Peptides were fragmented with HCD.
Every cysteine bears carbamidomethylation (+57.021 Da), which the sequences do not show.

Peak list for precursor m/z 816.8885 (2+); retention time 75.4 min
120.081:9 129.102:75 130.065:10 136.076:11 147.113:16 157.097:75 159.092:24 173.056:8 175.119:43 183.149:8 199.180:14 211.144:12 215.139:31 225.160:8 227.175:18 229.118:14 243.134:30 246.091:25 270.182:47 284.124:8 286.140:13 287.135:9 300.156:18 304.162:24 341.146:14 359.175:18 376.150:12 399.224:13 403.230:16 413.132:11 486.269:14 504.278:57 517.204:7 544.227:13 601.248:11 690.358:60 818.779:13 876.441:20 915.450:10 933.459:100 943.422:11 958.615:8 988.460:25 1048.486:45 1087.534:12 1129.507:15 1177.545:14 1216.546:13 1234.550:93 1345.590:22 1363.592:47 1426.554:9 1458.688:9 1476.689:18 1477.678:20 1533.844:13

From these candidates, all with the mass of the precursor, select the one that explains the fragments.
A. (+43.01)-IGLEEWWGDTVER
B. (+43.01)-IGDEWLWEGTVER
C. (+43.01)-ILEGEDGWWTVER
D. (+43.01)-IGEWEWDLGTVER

The answer is C. Tally of matched b and y ions: 9 for A, 8 for B, 16 for C and 7 for D.

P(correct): 0.99
Interpreted peaks: {"175.119": "y1+", "304.162": "y2+", "403.230": "y3+", "504.278": "y4+", "690.358": "y5+", "876.441": "y6+", "933.459": "y7+", "1048.486": "y8+", "1234.550": "y10+", "1363.592": "y11+", "1476.689": "y12+", "157.097": "b1+", "270.182": "b2+", "399.224": "b3+", "943.422": "b8+", "1129.507": "b9+", "287.135": "y2-NH3+", "486.269": "y4-H2O+", "915.450": "y7-H2O+", "1216.546": "y10-H2O+", "1345.590": "y11-H2O+", "129.102": "a1+", "173.056": "internal-DG", "215.139": "internal-LE-CO", "229.118": "internal-VE", "243.134": "internal-LE", "300.156": "internal-LEG", "159.092": "imm. W"}